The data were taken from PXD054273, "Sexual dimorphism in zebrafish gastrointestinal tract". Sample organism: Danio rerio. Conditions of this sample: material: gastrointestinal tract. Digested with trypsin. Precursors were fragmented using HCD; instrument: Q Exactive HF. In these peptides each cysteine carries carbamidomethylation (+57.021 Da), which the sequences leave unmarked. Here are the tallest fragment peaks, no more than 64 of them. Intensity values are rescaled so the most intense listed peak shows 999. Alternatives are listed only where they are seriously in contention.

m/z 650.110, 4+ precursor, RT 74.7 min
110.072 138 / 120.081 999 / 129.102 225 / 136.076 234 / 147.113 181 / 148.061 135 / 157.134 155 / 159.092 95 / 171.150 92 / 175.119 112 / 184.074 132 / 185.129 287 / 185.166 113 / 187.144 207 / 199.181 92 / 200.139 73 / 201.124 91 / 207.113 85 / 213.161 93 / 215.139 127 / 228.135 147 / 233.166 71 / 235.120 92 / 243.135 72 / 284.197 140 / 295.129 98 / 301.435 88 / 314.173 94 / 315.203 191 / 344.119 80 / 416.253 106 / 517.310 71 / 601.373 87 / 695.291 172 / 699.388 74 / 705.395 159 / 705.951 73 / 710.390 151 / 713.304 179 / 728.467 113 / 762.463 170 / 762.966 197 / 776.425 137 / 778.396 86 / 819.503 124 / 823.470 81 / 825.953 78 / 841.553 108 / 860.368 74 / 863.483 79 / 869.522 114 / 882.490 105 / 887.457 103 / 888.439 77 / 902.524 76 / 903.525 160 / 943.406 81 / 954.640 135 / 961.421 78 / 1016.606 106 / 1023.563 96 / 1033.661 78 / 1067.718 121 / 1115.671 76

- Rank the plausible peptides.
  1. HPNYNSFTINNDILLIKLATPAK: confident, 99%

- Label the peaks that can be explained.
  110.07 imm. H, 120.08 imm. F, 129.10 y1-H2O, 136.08 imm. Y, 147.11 y1, 200.14 y2-H2O, 201.12 y2-NH3, 235.12 b2, 315.20 y3, 344.12 internal NND, 416.25 y4, 695.29 b6-H2O, 713.30 b6, 728.47 y7, 762.46 y14++, 762.97 y14++ M+1, 841.55 y8, 860.37 b7, 869.52 y16++, 943.41 b8-H2O, 954.64 y9, 961.42 b8, 1067.72 y10

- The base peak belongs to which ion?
  The ion imm. F accounts for m/z 120.081: the immonium ion of phenylalanine.

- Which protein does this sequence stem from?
  chymotrypsin (ctrb.1, Q7SX97), residues 109 to 131.